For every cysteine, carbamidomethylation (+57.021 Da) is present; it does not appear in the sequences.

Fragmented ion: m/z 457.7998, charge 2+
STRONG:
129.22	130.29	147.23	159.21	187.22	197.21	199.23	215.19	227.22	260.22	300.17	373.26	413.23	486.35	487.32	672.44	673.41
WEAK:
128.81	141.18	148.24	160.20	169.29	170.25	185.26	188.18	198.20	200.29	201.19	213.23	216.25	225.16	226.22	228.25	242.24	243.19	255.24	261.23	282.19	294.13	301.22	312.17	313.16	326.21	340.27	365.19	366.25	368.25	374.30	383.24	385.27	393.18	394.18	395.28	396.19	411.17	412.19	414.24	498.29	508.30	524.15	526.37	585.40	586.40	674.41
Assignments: 147.23 [y1] | 215.19 [a2] | 225.16 [b2-H2O] | 242.24 [y2-H2O] | 260.22 [y2] | 312.17 [b3-H2O] | 373.26 [y3] | 374.30 [y3 M+1] | 393.18 [y7^2] | 411.17 [b4-H2O] | 412.19 [b4-H2O M+1] | 486.35 [y4] | 487.32 [y4 M+1] | 585.40 [y5] | 586.40 [y5 M+1] | 672.44 [y6]
Candidate peptides:
- EISVILLK, probability 0.99
Mods: none | Molecular formula: C43H79N9O12 | Cleavages seen: 7 of 7 | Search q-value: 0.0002 | Taxon: Trichodesmium erythraeum | Neutral mass: 913.585 Da | Order taken from the database: none

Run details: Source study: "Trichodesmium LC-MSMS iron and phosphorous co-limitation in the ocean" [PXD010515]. The specimen is from Trichodesmium erythraeum IMS101. Experimental condition: strain: IMS101. The protease used was trypsin. Instrument = Orbitrap Fusion. MS2 resolution: low (0.5 m/z tolerance).